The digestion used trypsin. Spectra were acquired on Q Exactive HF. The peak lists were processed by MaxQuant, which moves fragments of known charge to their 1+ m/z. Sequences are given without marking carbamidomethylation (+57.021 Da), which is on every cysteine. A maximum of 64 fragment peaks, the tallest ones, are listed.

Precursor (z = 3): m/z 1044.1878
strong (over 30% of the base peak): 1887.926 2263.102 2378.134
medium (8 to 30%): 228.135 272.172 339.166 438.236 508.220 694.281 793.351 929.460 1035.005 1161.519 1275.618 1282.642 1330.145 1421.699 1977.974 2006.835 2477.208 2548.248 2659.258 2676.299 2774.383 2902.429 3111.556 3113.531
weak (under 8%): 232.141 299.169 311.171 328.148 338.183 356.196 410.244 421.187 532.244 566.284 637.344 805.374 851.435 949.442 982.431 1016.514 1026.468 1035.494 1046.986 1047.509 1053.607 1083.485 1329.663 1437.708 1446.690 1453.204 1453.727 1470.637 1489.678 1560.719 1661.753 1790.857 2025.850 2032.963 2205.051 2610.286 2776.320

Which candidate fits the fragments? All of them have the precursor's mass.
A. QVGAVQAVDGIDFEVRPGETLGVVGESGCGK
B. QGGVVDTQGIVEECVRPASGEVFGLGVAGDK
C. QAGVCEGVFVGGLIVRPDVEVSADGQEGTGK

QVGAVQAVDGIDFEVRPGETLGVVGESGCGK, listed as A. Totals of matched b and y ions: 15 for A, 0 for B and 4 for C.

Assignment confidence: confident
Assigned peaks: y4+ (421.187) | y5+ (508.220) | y7+ (694.281) | y8+ (793.351) | y10+ (949.442) | y15+ (1446.690) | y17++ (851.435) | y19+ (1977.974) | y22+ (2263.102) | y23+ (2378.134) | y24+ (2477.208) | y25+ (2548.248) | y26+ (2676.299) | b2+ (228.135) | b4+ (356.196) | y26-NH3+ (2659.258) | y26-NH3++ (1330.145) | b4-H2O+ (338.183) | b4-NH3+ (339.166) | b5-NH3+ (438.236) | b13-H2O+ (1282.642)